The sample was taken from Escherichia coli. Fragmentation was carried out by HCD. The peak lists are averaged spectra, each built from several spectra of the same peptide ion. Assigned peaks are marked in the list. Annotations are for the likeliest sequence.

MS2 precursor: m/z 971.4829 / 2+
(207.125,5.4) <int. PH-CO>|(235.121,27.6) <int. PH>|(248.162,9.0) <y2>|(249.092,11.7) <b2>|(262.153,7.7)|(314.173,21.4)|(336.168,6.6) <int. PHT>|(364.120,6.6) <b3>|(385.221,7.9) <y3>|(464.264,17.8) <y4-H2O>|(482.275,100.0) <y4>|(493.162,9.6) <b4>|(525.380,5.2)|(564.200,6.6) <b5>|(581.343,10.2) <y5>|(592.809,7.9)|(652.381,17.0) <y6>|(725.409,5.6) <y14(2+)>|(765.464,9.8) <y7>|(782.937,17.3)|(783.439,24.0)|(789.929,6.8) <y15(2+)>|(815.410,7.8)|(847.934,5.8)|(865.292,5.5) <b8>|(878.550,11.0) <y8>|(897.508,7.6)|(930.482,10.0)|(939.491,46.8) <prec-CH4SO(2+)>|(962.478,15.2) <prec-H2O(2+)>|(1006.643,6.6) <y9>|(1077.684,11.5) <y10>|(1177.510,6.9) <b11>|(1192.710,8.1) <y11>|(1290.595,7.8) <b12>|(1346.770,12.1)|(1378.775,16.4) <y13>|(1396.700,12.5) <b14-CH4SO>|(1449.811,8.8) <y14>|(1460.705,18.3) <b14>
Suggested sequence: M[Oxidation]TDEAGEDAKLIAVPHTK
Posterior probability: 0.99
Modifications: oxidation on M1
Formula: C82H136N22O30S
Bond coverage: 14 of 17